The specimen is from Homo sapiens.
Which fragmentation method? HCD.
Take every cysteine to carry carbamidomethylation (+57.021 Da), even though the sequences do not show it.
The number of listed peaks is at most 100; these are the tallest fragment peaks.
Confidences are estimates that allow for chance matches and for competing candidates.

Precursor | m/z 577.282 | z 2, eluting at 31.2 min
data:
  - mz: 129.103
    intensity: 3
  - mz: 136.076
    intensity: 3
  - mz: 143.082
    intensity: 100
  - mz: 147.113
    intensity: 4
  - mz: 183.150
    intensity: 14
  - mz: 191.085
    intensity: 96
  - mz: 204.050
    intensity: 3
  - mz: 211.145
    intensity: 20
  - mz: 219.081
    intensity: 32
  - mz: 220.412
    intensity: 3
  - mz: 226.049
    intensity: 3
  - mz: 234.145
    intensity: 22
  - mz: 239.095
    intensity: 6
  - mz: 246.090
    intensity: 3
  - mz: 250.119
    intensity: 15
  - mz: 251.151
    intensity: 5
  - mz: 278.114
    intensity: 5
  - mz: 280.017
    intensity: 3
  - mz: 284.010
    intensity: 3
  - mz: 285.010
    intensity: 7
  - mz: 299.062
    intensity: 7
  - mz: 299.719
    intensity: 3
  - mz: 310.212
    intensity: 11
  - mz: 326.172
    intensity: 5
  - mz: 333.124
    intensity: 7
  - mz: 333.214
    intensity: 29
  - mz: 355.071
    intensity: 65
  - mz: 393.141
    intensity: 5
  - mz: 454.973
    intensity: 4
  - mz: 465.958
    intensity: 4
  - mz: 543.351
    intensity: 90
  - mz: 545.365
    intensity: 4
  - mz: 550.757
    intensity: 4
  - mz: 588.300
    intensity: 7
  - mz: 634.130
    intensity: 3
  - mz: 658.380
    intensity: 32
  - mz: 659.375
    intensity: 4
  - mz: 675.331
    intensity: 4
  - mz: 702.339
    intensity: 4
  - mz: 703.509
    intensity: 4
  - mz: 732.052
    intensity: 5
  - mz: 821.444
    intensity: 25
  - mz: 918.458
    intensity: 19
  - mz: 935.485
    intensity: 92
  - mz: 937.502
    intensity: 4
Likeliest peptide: SMNYDPIVSK
Conf.: firm, 99%
Modifications: none
Formula: C50H80N12O17S
Calculated monoisotopic mass: 1152.5485 Da
Cleavages seen: 7 of 9
Organism: Homo sapiens
Observed mass: 1152.549 Da
Marked peaks: y1-18 = 129.103; imm(Y) = 136.076; y1 = 147.113; int PI-28 = 183.150; a2 = 191.085; int PI = 211.145; b2 = 219.081; y2 = 234.145; int MN = 246.090; int NY-28 = 250.119; int NY = 278.114; int PIV = 310.212; int DPI = 326.172; b3 = 333.124; y3 = 333.214; int NYD = 393.141; y5 = 543.351; y6 = 658.380; y7 = 821.444; y8-17 = 918.458; y8 = 935.485